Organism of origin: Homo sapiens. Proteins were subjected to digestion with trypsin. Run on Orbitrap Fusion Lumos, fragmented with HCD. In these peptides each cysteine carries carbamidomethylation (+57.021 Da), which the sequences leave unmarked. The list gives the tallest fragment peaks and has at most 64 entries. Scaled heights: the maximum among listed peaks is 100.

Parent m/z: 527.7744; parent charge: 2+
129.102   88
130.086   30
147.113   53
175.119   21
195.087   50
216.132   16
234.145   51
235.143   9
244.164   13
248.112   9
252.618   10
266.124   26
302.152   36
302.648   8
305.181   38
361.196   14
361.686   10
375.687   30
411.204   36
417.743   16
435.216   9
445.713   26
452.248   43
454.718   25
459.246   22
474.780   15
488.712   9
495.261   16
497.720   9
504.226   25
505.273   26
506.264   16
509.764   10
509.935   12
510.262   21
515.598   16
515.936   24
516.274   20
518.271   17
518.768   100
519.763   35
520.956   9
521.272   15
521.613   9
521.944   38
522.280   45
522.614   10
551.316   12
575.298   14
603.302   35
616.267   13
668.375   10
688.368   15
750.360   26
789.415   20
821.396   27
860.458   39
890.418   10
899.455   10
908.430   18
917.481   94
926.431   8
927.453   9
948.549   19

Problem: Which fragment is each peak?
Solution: 147.113 (y1), 234.145 (y2), 305.181 (y3), 452.248 (y4), 551.316 (y5), 688.368 (y6), 789.415 (y7), 860.458 (y8), 917.481 (y9), 459.246 (y9++), 195.087 (b2), 266.124 (b3), 504.226 (b5), 252.618 (b5++), 603.302 (b6), 302.152 (b6++), 750.360 (b7), 375.687 (b7++), 821.396 (b8), 411.204 (b8++), 908.430 (b9), 454.718 (b9++), 129.102 (y1-H2O), 130.086 (y1-NH3), 216.132 (y2-H2O), 435.216 (y4-NH3), 248.112 (b3-H2O), 890.418 (b9-H2O), 445.713 (b9-H2O++), 575.298 (a6), 518.768 (precursor-H2O++)

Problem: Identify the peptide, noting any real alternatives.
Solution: HGATHVFASK
Posterior probability: 99%

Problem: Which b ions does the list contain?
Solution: b2, b3, b5, b6, b7, b8 and b9.

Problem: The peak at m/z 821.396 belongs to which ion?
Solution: The ion b8 accounts for m/z 821.396: the first 8 residues (HGATHVFA), charge 1+.